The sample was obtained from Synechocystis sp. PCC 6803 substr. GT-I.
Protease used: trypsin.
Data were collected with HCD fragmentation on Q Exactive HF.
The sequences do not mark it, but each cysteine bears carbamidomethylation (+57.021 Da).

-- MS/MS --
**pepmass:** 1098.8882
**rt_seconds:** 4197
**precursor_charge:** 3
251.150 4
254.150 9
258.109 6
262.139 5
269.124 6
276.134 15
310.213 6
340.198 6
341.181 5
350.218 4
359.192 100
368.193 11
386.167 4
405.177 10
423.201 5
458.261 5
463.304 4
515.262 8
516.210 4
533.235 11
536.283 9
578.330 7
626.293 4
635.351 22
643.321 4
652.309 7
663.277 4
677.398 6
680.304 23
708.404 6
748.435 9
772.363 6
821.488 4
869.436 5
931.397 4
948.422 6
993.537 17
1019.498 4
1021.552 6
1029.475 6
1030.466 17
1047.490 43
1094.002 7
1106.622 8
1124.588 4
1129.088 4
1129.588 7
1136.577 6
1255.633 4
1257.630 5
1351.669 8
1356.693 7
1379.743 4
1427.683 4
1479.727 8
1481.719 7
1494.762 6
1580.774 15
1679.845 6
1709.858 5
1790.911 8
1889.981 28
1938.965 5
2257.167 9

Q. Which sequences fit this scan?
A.
#1 FQEQFPGNVPLVTGASQDCLLGDIHLVPVGS	0.99

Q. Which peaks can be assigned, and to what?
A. [(262.139, "y3"), (359.192, "y4"), (458.261, "y5"), (708.404, "y7"), (821.488, "y8"), (993.537, "y10"), (1106.622, "y11"), (1379.743, "y13"), (1494.762, "y14"), (1709.858, "y16"), (1938.965, "y19"), (1124.588, "y22^2+"), (276.134, "b2"), (405.177, "b3"), (533.235, "b4"), (680.304, "b5"), (948.422, "b8"), (1047.490, "b9"), (1257.630, "b11"), (1356.693, "b12"), (341.181, "y4-H2O"), (516.210, "b4-NH3"), (663.277, "b5-NH3"), (931.397, "b8-NH3"), (1029.475, "b9-H2O"), (1030.466, "b9-NH3"), (652.309, "a5"), (1019.498, "a9"), (251.150, "int. IH"), (254.150, "int. PVG"), (258.109, "int. QE"), (269.124, "int. PGN"), (310.213, "int. VPL"), (350.218, "int. HLV"), (368.193, "int. PGNV"), (386.167, "int. QEQ"), (423.201, "int. GDIH"), (463.304, "int. IHLV"), (578.330, "int. PGNVPL")]

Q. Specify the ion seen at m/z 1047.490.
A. The peak at m/z 1047.490 belongs to b9, i.e. the first 9 residues (FQEQFPGNV), charge 1+.